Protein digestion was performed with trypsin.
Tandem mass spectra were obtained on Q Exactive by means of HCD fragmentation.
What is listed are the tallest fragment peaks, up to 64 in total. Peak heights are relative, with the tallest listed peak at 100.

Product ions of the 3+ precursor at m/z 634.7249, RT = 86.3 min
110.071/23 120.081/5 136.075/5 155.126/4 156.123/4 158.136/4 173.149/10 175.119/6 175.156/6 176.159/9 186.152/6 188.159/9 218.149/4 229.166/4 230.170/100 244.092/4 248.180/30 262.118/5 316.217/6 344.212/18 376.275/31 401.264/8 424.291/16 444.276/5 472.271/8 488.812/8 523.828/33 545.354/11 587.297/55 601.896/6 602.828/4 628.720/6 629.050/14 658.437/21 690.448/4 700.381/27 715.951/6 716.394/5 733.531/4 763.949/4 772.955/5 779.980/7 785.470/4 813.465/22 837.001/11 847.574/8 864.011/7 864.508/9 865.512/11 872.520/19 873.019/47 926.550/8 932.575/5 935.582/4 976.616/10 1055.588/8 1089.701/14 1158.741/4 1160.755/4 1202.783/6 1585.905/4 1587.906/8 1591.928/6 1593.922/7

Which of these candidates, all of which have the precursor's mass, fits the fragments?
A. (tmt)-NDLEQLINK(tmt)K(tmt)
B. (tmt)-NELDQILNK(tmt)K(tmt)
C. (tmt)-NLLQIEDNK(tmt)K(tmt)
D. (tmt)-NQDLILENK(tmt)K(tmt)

(D)

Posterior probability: 99%
Peak annotations: 376.275 = y1 +K(tmt), 733.531 = y2 +K(tmt), 847.574 = y3 +N, 424.291 = y3^2+, 976.616 = y4 +E, 488.812 = y4^2+, 1089.701 = y5 +L, 545.354 = y5^2+, 1202.783 = y6 +I, 601.896 = y6^2+, 658.437 = y7^2+ +L, 715.951 = y8^2+ +D, 779.980 = y9^2+ +Q, 344.212 = b1 +(tmt)-N, 472.271 = b2 +Q, 587.297 = b3 +D, 700.381 = b4 +L, 813.465 = b5 +I, 926.550 = b6 +L, 1055.588 = b7 +E, 763.949 = b9^2+ +NK(tmt), 316.217 = a1, 444.276 = a2, 785.470 = a5, 628.720 = prec-H2O^3+, 629.050 = prec-NH3^3+, 244.092 = QD internal, 230.170 = intact tag